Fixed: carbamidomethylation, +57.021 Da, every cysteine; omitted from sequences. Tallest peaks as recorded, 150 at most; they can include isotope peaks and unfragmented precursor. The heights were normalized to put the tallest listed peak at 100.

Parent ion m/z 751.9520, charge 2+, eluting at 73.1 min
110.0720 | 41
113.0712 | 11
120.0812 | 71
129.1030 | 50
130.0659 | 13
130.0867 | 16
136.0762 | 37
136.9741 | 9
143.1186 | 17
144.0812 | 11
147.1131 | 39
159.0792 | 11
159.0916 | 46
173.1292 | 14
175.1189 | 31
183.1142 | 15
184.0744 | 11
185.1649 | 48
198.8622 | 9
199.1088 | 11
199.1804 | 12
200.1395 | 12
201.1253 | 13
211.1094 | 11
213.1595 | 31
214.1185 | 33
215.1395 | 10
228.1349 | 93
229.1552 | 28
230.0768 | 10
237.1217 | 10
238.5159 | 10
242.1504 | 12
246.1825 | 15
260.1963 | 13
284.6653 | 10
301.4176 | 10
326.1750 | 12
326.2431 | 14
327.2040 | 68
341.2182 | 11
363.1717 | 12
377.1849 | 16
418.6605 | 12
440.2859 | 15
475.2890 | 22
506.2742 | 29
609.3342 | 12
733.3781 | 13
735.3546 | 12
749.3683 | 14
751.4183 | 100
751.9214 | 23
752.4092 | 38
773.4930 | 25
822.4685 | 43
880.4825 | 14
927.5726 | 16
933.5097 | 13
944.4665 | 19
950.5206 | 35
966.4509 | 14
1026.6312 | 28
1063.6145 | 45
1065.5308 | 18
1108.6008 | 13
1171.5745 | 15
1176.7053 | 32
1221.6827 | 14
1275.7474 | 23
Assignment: INVLLQAYISQLK - high
PTMs: none
Precursor error: +1.8 ppm
Bonds covered: 8 of 12
Protein match: Activating signal cointegrator 1 complex subunit 3 (snrnp200, B0S754)
Residues: 1056-1068
Precursor neutral mass: 1501.889 Da
Order not fixed by the main ion series: I1-N2, A7-I9, S10-Q11
Peaks accounted for:
129.1030,y(1)-H2O
130.0867,y(1)-NH3
136.0762,imm. Y
147.1131,y(1)
200.1395,a(2)
211.1094,b(2)-NH3
228.1349,b(2)
260.1963,y(2)
326.2431,int(VLL)
327.2040,b(3)
440.2859,b(4)
475.2890,y(4)
822.4685,y(7)
933.5097,y(8)-NH3
950.5206,y(8)
1063.6145,y(9)
1176.7053,y(10)
1275.7474,y(11)

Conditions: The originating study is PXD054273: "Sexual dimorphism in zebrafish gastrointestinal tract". Sample species: Danio rerio. Sample details: material: gastrointestinal tract. Protease for the digest: trypsin. Instrument and fragmentation method: Q Exactive HF, HCD.